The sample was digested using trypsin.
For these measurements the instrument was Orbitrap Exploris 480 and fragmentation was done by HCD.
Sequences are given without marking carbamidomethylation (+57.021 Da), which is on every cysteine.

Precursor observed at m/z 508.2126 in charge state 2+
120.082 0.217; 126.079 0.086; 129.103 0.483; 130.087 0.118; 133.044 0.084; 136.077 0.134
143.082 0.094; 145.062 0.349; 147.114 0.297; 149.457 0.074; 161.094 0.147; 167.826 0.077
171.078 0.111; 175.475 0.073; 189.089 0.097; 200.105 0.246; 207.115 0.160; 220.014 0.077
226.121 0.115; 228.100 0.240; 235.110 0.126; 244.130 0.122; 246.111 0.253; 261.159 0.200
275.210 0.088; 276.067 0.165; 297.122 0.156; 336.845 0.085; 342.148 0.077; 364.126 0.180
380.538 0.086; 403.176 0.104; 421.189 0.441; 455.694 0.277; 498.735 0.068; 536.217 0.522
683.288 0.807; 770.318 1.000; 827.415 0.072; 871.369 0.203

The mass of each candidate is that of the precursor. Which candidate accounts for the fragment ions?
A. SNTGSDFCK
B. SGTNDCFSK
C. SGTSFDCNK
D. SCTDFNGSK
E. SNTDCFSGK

Choice C, SGTSFDCNK.

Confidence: confident, 99%
Labelled peaks:
147.114 → y(1)
261.159 → y(2)
421.189 → y(3)
536.217 → y(4)
683.288 → y(5)
342.148 → y(5)^2+
770.318 → y(6)
871.369 → y(7)
145.062 → b(2)
246.111 → b(3)
129.103 → y(1)-18
130.087 → y(1)-17
244.130 → y(2)-17
403.176 → y(3)-18
455.694 → y(8)-18^2+
228.100 → b(3)-18
161.094 → internal TS-28
171.078 → internal TS-18
189.089 → internal TS
207.115 → internal SF-28
235.110 → internal SF
276.067 → internal DC
120.082 → imm. F
133.044 → imm. C(cam)